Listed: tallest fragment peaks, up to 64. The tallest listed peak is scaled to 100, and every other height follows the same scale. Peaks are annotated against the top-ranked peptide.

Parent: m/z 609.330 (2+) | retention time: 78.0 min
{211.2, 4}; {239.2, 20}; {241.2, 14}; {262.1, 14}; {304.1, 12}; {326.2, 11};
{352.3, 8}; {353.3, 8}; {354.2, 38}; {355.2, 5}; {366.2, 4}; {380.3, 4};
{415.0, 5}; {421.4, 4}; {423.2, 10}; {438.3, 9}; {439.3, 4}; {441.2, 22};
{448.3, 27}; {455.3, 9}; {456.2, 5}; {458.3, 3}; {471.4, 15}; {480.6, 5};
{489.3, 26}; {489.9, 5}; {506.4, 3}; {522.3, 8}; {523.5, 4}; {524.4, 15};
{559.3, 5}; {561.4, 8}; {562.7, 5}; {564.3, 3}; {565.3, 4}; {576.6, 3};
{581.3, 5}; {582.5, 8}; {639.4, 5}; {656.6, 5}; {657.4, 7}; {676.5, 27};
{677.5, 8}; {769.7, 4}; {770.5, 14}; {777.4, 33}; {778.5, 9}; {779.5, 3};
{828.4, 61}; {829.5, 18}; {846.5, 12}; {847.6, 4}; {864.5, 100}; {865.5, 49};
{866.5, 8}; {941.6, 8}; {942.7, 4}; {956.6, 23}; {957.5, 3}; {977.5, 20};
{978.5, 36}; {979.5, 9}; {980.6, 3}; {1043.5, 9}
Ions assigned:
| m/z | ion |
|---|---|
| 262.1 | y2 |
| 448.3 | y3 |
| 561.4 | y4 |
| 676.5 | y5 |
| 777.4 | y6 |
| 864.5 | y7 |
| 977.5 | y8 |
| 489.3 | y8 2+ |
| 241.2 | b2 |
| 354.2 | b3 |
| 441.2 | b4 |
| 657.4 | b6 |
| 770.5 | b7 |
| 956.6 | b8 |
| 1043.5 | b9 |
| 846.5 | y7-H2O |
| 524.4 | b5-H2O |
| 639.4 | b6-H2O |
| 326.2 | a3 |
| 355.2 | b3 M+1 |
| 677.5 | y5 M+1 |
| 778.5 | y6 M+1 |
| 847.6 | y7-H2O M+1 |
| 865.5 | y7 M+1 |
| 957.5 | b8 M+1 |
Peptide call: [Formyl]-VLISTDLWSR
Match confidence: highly likely
Modified residues: formylation on the N-terminus
Backbone bonds with an ion: 8 of 9
Protein match: Probable eukaryotic initiation factor 4A (TCDM_08391, V5ASE8)
Location: 314-323
Taxon: Trypanosoma cruzi
Precursor neutral mass: 1216.645 Da
Order not fixed by the main ion series: V1-L2

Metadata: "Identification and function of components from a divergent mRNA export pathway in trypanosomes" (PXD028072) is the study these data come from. The sample was obtained from Trypanosoma cruzi Dm28c. Conditions of this sample: strain: Dm28c; treatment: pull-down bait TceIF4AIII. The protease here was trypsin. Instrument of acquisition: LTQ Orbitrap XL ETD. The fragment scans are low resolution (about ±0.5 m/z).